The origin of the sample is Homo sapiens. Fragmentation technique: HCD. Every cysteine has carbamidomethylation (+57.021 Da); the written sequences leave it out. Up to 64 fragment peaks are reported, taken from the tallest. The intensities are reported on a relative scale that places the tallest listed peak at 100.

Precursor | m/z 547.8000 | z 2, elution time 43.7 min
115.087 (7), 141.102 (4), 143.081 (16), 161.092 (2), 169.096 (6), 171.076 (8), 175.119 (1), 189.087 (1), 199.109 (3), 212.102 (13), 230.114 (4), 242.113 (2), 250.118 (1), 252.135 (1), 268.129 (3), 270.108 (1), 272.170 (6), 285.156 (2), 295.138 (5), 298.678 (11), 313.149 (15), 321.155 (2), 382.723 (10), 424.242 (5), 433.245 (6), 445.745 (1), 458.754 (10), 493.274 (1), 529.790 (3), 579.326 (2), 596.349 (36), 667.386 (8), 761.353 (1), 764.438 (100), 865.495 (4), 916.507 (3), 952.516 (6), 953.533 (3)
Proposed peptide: AASTPAPNLPR - 99%
Mods: none; Molecular formula: C47H79N15O15; Mass error: -2.3 ppm; Explained intensity: 87%; Backbone bonds with an ion: 7 of 10; From protein: Multivesicular body subunit 12B (MVB12B, Q9H7P6); Taxon: Homo sapiens; Residues whose order the peaks leave open: P7-L9
Ion assignments:
- 115.087: a_2
- 141.102: PA-CO internal
- 143.081: b_2
- 161.092: ST-CO internal
- 169.096: PA internal
- 171.076: ST-H2O internal
- 175.119: y_1
- 189.087: ST internal
- 199.109: TP internal
- 212.102: b_3-H2O
- 230.114: b_3
- 272.170: y_2
- 298.678: y_5^2
- 313.149: b_4-H2O
- 382.723: y_7^2
- 424.242: y_8-H2O^2
- 433.245: y_8^2
- 493.274: PAPNL internal
- 579.326: y_5-NH3
- 596.349: y_5
- 667.386: y_6
- 764.438: y_7
- 952.516: y_9